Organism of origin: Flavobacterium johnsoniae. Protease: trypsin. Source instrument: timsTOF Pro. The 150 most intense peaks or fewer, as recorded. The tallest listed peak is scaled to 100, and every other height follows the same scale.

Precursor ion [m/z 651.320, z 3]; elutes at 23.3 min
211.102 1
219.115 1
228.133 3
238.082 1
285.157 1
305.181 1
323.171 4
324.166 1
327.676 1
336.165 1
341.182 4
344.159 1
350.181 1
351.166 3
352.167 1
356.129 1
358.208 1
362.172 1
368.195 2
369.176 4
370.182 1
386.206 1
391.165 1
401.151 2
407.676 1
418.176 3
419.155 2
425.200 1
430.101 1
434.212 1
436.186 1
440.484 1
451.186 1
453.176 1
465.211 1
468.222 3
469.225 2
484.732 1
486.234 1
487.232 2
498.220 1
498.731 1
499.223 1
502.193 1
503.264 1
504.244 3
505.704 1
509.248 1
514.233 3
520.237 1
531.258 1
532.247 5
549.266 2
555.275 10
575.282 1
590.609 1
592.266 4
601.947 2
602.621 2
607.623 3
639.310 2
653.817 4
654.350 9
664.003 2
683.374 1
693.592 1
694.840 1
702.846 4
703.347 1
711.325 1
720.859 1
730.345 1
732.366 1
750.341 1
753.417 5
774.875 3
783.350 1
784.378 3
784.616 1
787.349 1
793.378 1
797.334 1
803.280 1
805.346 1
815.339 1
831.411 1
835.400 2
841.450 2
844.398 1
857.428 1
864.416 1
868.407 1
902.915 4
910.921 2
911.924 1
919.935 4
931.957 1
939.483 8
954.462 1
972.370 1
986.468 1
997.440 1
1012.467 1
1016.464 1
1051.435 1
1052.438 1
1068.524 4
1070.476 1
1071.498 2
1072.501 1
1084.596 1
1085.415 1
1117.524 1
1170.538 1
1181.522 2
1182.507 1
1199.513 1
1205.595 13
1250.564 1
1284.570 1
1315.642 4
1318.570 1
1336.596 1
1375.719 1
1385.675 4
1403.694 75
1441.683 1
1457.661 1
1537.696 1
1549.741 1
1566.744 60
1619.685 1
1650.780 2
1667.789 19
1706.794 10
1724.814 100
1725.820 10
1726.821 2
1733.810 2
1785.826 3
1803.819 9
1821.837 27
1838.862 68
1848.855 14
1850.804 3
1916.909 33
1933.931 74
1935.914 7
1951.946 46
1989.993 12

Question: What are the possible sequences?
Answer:
1. LNGTYPTHEGEVVSYGTK (99%)

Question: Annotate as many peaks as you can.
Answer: 228.13 is b2; 285.16 is b3; 305.18 is y3; 327.68 is y6++; 336.17 is int(PTH); 344.16 is int(TYP-H2O); 358.21 is a4; 362.17 is int(TYP); 368.20 is b4-H2O; 369.18 is b4-NH3; 370.18 is b4-NH3 13C; 386.21 is b4; 434.21 is b8-NH3++; 436.19 is int(NGTY); 453.18 is int(HEGE); 465.21 is int(PTHE); 498.73 is b9-NH3++; 531.26 is b5-H2O; 532.25 is b5-NH3; 549.27 is b5; 555.28 is y5; 653.82 is y12++; 654.35 is y6; 730.35 is b7-NH3; 753.42 is y7; 774.88 is y14-H2O++; 844.40 is b16-NH3++; 910.92 is y17-H2O++; 919.94 is y17++; 939.48 is y9; 1068.52 is y10; 1070.48 is b10; 1181.52 is b11-H2O; 1182.51 is b11-NH3; 1199.51 is b11; 1205.60 is y11; 1385.68 is y13-H2O; 1403.69 is y13; 1549.74 is y14-NH3; 1566.74 is y14; 1650.78 is y15-NH3; 1667.79 is y15; 1706.79 is y16-H2O; 1724.81 is y16; 1725.82 is y16 13C; 1726.82 is y16 13C2; 1821.84 is y17-NH3; 1838.86 is y17; 1951.95 is p

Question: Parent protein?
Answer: Probable membrane transporter protein (SAMN05444388_104268, A0A1M5MQH4), residues 139 to 156.

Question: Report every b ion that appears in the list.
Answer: b2, b3, b4, b5, b10 and b11.

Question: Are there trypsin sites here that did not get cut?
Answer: No.

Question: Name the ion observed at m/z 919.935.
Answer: m/z 919.935 is identified as y17++, representing the last 17 residues (NGTYPTHEGEVVSYGTK), charge 2+.